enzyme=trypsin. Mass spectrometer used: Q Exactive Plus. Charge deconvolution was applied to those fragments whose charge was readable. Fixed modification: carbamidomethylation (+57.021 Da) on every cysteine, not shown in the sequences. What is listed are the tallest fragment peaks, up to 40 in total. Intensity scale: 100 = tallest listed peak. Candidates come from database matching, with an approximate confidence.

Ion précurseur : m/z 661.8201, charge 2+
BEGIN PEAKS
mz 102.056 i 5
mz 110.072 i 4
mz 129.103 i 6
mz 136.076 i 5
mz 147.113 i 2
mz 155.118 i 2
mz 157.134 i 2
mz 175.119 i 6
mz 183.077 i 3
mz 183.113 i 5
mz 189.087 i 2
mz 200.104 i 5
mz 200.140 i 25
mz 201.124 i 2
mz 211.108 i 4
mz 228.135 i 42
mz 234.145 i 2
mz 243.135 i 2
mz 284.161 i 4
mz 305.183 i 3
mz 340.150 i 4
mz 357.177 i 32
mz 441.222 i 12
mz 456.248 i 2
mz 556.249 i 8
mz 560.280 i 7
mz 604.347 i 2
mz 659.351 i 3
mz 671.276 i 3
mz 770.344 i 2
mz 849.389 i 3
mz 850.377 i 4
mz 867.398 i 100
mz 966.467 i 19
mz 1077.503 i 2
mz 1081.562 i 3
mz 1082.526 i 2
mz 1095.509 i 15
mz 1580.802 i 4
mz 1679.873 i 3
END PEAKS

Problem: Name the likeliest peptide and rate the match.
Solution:
* NLEVPVDDHER - very high, 99%

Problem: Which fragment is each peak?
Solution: y1 (175.119); y3 (441.222); y4 (556.249); y5 (671.276); y6 (770.344); y7 (867.398); y8 (966.467); y9 (1095.509); b2 (228.135); b3 (357.177); b4 (456.248); y7-H2O (849.389); y7-NH3 (850.377); y9-H2O (1077.503); b2-NH3 (211.108); b3-NH3 (340.150); a2 (200.140); internal-LE (243.135); imm(E) (102.056); imm(H) (110.072)

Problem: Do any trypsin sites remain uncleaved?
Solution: No missed cleavages.